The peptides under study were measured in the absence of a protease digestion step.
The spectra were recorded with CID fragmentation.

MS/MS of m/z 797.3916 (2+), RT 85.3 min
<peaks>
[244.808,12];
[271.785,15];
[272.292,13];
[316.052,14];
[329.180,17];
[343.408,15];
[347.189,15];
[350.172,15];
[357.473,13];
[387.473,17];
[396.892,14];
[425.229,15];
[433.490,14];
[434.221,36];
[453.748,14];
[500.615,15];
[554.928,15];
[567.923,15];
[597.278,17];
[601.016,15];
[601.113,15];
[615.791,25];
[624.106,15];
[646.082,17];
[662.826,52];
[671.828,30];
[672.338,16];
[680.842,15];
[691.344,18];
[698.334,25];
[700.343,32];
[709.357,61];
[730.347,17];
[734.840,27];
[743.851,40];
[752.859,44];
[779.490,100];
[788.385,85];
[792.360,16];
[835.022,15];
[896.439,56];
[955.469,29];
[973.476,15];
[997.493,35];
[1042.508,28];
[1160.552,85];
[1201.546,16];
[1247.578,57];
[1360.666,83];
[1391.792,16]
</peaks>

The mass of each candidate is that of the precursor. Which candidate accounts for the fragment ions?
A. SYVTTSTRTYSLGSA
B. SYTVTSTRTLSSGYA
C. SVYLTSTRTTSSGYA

A: SYVTTSTRTYSLGSA. For the b and y ions, the match counts are 16 for A, 8 for B and 2 for C.

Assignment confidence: almost certain
Peak labels: {"y4-H2O": 329.180, "y4": 347.189, "b3": 350.172, "y5": 434.221, "y6": 597.278, "b11-NH3^2": 615.791, "b12-H2O^2": 671.828, "y13^2": 672.338, "b12^2": 680.842, "y7": 698.334, "b13-H2O^2": 700.343, "b13^2": 709.357, "b14-H2O^2": 743.851, "b14^2": 752.859, "p-H2O^2": 788.385, "b8": 896.439, "y9": 955.469, "b9": 997.493, "y10": 1042.508, "b10": 1160.552, "b11": 1247.578, "b12": 1360.666}